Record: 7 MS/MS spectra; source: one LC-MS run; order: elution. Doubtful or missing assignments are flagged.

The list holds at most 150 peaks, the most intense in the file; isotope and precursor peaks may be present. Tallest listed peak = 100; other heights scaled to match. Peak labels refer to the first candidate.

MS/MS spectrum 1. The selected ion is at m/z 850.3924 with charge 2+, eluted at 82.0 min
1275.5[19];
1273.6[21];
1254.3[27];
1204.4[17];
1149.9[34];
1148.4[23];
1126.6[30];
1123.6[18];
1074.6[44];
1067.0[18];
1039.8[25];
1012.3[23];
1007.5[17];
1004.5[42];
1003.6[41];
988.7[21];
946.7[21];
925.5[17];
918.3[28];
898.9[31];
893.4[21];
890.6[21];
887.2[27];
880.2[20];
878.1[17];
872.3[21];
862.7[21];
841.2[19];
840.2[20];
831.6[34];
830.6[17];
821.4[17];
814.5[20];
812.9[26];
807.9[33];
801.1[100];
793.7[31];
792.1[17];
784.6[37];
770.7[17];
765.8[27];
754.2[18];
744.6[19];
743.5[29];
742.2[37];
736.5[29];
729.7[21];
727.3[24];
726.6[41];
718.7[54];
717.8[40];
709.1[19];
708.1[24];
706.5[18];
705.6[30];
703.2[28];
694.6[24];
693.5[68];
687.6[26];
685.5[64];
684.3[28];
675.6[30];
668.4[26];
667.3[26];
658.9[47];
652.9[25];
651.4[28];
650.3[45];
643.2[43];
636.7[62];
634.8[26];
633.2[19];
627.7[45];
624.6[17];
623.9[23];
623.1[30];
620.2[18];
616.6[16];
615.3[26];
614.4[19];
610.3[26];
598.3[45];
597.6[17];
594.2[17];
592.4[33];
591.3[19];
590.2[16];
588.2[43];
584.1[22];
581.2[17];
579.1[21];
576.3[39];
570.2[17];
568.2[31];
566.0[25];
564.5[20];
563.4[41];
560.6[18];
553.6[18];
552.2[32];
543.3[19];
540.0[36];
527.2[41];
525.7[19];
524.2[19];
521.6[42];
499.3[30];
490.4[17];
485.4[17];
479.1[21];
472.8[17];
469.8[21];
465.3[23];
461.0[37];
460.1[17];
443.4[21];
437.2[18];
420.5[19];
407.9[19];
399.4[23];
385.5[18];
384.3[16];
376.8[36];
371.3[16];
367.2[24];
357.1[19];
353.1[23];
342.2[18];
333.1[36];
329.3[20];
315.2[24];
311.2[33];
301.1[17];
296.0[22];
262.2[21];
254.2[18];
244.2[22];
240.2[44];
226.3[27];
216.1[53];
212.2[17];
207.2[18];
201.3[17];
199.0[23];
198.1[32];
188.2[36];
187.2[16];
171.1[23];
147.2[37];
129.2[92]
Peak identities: 129.2 y1-18; 147.2 y1; 188.2 a2; 198.1 b2-18; 216.1 b2; 262.2 y2; 301.1 a3; 311.2 b3-18; 329.3 b3; 333.1 y3; 461.0 y4; 479.1 b4-17; 527.2 b5-98; 590.2 y5; 598.3 b6-98; 668.4 a6; 693.5 y13-98^2+; 801.1 parent-98^2+; 831.6 y7; 946.7 y8; 1003.6 y9; 1074.6 y10
Shortlist:
1. NTIS(+79.97)EAGDKLEQADK with an M+1 precursor, 99%
Mods: phosphorylation on S4
Theoretical neutral mass: 1697.7509 Da

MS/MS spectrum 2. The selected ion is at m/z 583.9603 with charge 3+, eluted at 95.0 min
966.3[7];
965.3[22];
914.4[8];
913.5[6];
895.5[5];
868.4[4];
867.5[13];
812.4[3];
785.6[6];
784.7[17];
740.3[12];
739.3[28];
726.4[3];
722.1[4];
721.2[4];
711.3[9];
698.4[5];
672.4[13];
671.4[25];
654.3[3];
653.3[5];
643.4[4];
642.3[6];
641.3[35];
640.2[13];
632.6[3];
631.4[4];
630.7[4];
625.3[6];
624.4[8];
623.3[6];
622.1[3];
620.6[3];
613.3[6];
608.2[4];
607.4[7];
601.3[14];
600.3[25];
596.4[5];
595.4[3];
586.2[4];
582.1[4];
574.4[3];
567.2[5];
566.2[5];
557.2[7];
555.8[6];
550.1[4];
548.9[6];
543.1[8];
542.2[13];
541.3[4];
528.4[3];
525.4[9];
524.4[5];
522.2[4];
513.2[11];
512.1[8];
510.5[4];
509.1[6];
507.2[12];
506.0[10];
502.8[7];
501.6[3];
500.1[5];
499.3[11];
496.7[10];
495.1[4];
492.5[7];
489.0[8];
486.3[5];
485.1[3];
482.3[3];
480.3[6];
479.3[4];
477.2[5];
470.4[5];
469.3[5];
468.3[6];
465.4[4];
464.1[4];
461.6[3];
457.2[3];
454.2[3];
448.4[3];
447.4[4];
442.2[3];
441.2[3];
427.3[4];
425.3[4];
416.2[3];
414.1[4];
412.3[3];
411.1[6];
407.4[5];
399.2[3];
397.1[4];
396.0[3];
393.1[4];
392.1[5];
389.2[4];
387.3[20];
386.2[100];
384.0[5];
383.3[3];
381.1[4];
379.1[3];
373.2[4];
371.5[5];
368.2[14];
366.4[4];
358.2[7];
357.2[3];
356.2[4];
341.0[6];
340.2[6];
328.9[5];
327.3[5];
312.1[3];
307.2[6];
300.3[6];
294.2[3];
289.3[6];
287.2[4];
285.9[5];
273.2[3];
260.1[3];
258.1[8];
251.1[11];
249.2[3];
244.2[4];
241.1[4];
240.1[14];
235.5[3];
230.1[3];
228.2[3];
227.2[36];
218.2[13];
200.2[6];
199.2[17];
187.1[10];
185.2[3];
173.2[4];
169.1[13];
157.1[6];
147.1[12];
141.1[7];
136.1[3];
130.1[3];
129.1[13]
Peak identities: 129.1 y1-18; 147.1 y1; 218.2 y2; 289.3 y3; 358.2 b3; 368.2 y4-18; 386.2 y4; 387.3 y4 isotope; 499.3 y5; 500.1 y5 isotope; 506.0 y10^2+; 507.2 b4-18; 542.2 b5-98; 600.3 y6; 640.2 b5; 641.3 b6-98; 642.3 b6-98 isotope; 671.4 y7; 672.4 y7 isotope; 739.3 b6; 740.3 b6 isotope; 867.5 b8-98; 868.4 b8-98 isotope; 913.5 y9; 965.3 b8; 966.3 b8 isotope
Shortlist:
1. KNDS(+79.97)DVPELATIPAAK with an M+1 precursor, 99%
Mods: phosphorylation on S4
Theoretical neutral mass: 1747.8393 Da

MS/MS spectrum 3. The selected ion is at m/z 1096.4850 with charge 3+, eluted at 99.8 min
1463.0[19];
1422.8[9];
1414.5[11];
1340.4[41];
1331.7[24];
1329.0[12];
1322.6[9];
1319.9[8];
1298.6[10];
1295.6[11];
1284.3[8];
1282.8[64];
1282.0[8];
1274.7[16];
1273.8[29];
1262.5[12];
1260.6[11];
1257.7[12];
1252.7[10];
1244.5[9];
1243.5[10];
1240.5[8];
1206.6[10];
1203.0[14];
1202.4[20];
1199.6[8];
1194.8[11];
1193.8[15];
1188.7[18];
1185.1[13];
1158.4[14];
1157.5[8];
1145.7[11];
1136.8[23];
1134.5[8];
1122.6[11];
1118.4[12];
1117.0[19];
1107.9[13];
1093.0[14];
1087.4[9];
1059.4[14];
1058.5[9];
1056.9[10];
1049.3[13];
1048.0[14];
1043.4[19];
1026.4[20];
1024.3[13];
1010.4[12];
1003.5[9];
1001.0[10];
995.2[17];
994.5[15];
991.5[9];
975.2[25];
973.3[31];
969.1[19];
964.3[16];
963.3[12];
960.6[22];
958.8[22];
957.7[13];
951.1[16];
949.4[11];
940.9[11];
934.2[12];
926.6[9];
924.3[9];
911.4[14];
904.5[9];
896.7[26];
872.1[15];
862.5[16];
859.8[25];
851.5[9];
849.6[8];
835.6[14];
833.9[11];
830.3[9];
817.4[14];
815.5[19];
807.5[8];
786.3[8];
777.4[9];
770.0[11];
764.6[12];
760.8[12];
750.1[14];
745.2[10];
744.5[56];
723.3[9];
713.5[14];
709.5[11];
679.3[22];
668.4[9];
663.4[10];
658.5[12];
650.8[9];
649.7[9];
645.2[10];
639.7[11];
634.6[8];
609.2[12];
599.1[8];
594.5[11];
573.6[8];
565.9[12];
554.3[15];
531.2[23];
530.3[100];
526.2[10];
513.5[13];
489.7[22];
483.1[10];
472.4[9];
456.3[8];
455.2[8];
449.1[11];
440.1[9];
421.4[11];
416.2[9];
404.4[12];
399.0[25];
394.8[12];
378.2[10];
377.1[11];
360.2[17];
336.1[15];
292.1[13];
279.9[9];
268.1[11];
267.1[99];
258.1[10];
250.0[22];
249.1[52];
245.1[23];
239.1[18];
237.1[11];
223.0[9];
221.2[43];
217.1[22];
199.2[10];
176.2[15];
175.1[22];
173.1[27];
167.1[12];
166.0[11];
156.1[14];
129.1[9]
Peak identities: 175.1 y1; 249.1 b2-18; 267.1 b2; 530.3 y5; 531.2 y5 isotope; 744.5 y7; 786.3 b6; 1117.0 y19^2+; 1188.7 y11
Shortlist:
1. EHPFDC(+57.02)NGPTQIYRSES(+79.97)TEVDVDGNAIR with an M+1 precursor, 45%
2. EHPFDC(+57.02)NGPTQIYRS(+79.97)ESTEVDVDGNAIR with an M+1 precursor, 20%
3. EHPFDC(+57.02)NGPT(+79.97)QIYRSESTEVDVDGNAIR with an M+1 precursor, 10%
4. EHPFDC(+57.02)NGPTQIYRSEST(+79.97)EVDVDGNAIR with an M+1 precursor, 10%
Too few site-determining ions to place the modification firmly.

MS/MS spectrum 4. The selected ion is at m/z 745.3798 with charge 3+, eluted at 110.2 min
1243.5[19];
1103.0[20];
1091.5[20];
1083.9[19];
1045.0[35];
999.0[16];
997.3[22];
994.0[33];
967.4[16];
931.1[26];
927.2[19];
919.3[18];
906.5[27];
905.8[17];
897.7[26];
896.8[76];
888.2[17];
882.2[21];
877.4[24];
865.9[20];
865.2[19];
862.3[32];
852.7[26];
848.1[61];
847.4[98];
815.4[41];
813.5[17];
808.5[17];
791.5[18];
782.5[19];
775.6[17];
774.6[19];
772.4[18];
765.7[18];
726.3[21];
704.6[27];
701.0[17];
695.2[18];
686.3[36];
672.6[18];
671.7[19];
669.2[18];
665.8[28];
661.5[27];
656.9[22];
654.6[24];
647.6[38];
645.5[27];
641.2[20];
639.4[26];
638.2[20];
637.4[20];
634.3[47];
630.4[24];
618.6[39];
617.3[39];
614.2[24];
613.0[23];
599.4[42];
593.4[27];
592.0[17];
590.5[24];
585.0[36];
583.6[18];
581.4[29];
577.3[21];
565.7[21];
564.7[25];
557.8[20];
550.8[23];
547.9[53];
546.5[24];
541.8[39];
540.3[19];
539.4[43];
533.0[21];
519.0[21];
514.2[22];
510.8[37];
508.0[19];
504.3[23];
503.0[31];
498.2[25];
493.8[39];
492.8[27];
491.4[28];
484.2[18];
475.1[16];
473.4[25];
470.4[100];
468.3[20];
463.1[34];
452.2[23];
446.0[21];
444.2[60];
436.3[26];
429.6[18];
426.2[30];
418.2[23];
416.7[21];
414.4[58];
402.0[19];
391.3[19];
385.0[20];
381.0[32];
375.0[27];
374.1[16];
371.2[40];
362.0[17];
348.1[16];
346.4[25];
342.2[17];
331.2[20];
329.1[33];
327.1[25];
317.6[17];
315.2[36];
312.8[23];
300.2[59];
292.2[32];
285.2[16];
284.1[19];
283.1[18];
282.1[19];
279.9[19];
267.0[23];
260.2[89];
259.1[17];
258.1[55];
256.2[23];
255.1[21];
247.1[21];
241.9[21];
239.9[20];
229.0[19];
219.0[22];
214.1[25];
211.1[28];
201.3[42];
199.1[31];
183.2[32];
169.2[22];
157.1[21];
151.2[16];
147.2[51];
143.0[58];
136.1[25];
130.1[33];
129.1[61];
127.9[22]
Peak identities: 129.1 y1-18; 143.0 b2; 147.2 y1; 214.1 b3; 260.2 y2; 329.1 b4; 470.4 y4; 539.4 b6 or y5-98; 634.3 y10^2+; 637.4 y5; 686.3 b13^2+; 848.1 y14^2+; 862.3 y7; 896.8 y15^2+; 931.1 b17^2+; 967.4 b10
Shortlist:
1. AAADLPPSMIQM(+15.99)EPKS(+79.97)PILK with an M+1 precursor, 60%
2. AAADLPPSM(+15.99)IQMEPKS(+79.97)PILK with an M+1 precursor, 35%
Too few site-determining ions to place the modification firmly.

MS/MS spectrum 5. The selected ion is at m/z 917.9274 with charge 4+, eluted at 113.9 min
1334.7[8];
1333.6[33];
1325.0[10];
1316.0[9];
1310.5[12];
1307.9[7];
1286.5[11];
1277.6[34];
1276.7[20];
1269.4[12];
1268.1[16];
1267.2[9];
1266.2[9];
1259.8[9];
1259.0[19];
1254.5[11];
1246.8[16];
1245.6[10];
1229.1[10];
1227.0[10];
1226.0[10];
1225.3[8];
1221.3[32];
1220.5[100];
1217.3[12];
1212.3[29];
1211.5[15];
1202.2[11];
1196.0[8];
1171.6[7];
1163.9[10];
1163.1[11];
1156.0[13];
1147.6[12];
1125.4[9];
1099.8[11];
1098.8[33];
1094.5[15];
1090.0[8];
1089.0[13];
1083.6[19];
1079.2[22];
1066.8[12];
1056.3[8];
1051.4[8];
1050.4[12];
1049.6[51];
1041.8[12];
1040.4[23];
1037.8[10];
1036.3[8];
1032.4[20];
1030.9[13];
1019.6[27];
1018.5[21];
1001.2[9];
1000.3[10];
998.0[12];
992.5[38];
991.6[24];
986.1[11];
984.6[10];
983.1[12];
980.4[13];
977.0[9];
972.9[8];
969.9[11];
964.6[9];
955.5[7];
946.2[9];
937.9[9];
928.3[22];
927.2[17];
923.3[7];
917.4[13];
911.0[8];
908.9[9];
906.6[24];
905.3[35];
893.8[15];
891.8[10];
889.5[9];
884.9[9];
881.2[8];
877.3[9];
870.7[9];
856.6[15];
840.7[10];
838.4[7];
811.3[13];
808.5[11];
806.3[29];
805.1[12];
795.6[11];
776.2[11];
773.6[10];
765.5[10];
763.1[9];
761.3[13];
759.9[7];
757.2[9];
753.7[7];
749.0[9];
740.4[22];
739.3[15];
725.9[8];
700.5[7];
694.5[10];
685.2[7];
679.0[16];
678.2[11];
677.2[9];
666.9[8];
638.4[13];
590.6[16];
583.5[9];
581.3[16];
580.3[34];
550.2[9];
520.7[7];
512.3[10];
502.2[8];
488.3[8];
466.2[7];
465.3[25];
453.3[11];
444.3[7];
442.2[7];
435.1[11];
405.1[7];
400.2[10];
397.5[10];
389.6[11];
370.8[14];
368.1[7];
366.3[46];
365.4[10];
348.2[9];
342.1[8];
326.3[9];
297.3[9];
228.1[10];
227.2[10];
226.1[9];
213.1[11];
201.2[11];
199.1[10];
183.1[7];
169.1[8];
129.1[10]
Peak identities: 201.2 a2; 348.2 b3-18; 366.3 b3; 465.3 b4; 466.2 b4 isotope; 580.3 b5; 581.3 b5 isotope; 677.2 b6; 739.3 y6-98; 806.3 b7; 905.3 b8; 1018.5 b9; 1040.4 y16^2+; 1098.8 y18-98^2+; 1212.3 y19^2+; 1220.5 y20-98^2+; 1245.6 b11; 1277.6 y10-17; 1333.6 y22-98^2+
Shortlist:
1. DLHVDPEVLLNEVDENEERQVNEDRHS(+79.97)TEK with an M+1 precursor, 50%
2. DLHVDPEVLLNEVDENEERQVNEDRHST(+79.97)EK with an M+1 precursor, 40%
3. DLHVDPEVLLNEVDENEEREVNEDRHS(+79.97)TEK, 5%

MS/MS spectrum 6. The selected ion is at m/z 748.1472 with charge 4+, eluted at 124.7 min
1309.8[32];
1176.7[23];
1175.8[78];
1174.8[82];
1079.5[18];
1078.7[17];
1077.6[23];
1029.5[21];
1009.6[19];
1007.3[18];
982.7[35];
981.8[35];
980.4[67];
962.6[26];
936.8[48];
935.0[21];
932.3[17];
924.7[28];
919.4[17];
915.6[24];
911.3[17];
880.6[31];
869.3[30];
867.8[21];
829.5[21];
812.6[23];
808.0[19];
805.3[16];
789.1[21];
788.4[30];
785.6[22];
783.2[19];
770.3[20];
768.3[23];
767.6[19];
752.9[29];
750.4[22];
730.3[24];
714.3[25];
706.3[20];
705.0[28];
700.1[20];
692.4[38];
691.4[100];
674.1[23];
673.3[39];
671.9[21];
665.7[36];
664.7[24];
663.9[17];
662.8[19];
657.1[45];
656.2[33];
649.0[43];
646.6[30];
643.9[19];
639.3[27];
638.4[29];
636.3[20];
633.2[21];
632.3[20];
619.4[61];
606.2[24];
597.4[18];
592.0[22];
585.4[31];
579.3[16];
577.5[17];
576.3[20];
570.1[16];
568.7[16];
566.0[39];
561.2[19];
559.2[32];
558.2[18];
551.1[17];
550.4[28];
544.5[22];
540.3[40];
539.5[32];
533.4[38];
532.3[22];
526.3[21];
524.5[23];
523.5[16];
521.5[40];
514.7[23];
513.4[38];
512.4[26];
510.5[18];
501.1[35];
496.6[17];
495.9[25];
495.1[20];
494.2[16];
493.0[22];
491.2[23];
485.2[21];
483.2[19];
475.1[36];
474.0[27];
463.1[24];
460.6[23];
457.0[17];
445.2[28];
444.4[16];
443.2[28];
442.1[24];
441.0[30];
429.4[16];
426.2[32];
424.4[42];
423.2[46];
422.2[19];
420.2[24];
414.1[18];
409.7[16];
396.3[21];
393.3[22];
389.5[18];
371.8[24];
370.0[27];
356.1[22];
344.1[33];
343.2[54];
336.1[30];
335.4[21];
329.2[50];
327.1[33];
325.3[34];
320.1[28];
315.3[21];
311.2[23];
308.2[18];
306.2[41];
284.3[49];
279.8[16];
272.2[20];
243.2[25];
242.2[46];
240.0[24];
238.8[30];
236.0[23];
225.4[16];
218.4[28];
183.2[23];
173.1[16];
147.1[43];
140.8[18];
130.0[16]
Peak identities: 147.1 y1; 242.2 b2; 284.3 y2; 315.3 a3; 343.2 b3; 980.4 y9; 1009.6 b9-17; 1077.6 y10; 1078.7 y10 isotope; 1174.8 y11
Shortlist:
1. LQTVSQQIQPPLNVS(+79.97)TPPPGIFGPQHK with an M+1 precursor, 75%
2. LQTVSQQIQPPLNVST(+79.97)PPPGIFGPQHK with an M+1 precursor, 20%
Too few site-determining ions to place the modification firmly.

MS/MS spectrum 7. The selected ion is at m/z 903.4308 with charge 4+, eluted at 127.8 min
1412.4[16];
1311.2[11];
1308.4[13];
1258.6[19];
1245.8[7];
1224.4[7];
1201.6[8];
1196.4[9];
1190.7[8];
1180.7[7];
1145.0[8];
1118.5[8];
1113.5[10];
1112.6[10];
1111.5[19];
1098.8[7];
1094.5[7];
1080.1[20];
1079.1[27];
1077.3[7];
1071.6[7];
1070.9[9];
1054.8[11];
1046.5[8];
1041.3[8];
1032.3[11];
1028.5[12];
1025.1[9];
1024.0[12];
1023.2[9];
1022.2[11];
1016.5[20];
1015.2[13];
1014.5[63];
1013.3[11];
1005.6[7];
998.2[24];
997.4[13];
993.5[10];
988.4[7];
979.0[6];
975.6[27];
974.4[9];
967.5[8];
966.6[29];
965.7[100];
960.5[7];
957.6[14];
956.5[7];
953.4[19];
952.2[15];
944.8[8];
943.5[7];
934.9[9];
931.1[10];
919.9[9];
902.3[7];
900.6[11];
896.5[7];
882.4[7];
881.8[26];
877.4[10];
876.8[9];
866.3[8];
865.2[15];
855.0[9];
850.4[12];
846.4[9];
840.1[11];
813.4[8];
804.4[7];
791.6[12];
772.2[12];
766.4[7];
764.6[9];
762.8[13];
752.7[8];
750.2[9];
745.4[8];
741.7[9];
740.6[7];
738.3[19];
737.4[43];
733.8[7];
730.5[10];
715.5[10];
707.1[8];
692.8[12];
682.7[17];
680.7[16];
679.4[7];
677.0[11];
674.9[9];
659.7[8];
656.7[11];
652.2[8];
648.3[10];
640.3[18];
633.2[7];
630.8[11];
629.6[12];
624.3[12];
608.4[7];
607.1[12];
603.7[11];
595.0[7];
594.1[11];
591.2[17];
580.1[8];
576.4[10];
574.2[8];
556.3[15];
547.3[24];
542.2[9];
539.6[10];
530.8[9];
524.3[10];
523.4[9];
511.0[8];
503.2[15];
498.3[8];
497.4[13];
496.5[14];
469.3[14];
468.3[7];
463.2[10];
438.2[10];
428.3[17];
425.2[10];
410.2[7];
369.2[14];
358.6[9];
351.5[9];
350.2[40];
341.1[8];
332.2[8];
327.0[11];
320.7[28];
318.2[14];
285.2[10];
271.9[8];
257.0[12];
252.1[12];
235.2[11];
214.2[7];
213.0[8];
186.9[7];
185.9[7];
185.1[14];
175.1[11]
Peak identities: 175.1 y1; 185.1 a2; 332.2 b3-18; 350.2 b3; 503.2 y4; 556.3 b10^2+ or y9^2+; 640.3 y5; 737.4 y6; 738.3 y6 isotope; 791.6 b14^2+; 850.4 y7; 931.1 y15^2+; 953.4 b17^2+; 965.7 y17-98^2+; 997.4 b9; 1014.5 y18-98^2+ or y17^2+; 1016.5 b19-98^2+; 1111.5 b10 or y9; 1180.7 y10-98; 1258.6 b11
Shortlist:
1. LVHFPDSSNNFLIPAPRGS(+79.97)SDS(+79.97)FNLPHQISR with an M+1 precursor, 55%
2. LVHFPDSSNNFLIPAPRGSS(+79.97)DS(+79.97)FNLPHQISR with an M+1 precursor, 40%
Too few site-determining ions to place the modification firmly.

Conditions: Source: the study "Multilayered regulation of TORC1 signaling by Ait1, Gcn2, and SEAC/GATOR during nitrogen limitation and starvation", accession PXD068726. Derived from Saccharomyces cerevisiae. Protease: trypsin. Note that the instrument was Orbitrap Fusion Lumos. Fragment m/z values are accurate only to about 0.5.